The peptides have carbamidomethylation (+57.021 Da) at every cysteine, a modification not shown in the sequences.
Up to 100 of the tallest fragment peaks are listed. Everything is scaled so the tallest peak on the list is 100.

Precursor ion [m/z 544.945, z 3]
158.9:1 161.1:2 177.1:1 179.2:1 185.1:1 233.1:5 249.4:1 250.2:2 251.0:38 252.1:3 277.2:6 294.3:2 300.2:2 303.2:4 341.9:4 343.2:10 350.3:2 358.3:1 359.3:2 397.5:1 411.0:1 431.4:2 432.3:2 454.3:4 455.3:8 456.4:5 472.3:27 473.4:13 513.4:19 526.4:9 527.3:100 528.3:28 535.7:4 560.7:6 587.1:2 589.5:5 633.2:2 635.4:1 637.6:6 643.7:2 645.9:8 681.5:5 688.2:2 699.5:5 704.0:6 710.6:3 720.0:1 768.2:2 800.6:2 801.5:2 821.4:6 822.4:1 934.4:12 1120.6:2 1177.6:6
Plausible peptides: {"FPFGWGELWGIASR[Label:13C(6)15N(4)]": 0.99}
Elemental formula: C74[13C]6H107N15[15N]4O18 | Explained intensity: 20% | Bonds covered: 5 of 13 | From protein: Glycine--tRNA ligase (glyQS, A6QHA8) | Location: 284-297 | Residues whose order the peaks leave open: F1-E7, A12-R14
Annotated peaks: 343.2 = y3 | 350.3 = y6++ | 431.4 = b4-H2O | 513.4 = y5 | 589.5 = b10++ | 645.9 = b11++ | 699.5 = y6 | 821.4 = b7 | 822.4 = b7 13C | 934.4 = b8 | 1120.6 = b9 | 1177.6 = b10

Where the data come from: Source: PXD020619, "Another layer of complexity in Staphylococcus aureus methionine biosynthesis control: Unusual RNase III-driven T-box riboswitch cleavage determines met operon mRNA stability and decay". The sample under study is from Staphylococcus aureus subsp. aureus str. Newman. The sample: strain: Newman; material: cells; medium: chemically defined medium without methionine; treatment: methionine addition after methionine deprivation; dose: 10 mM methionine. Digestion was done with trypsin. Fragment tolerance: 0.5 m/z.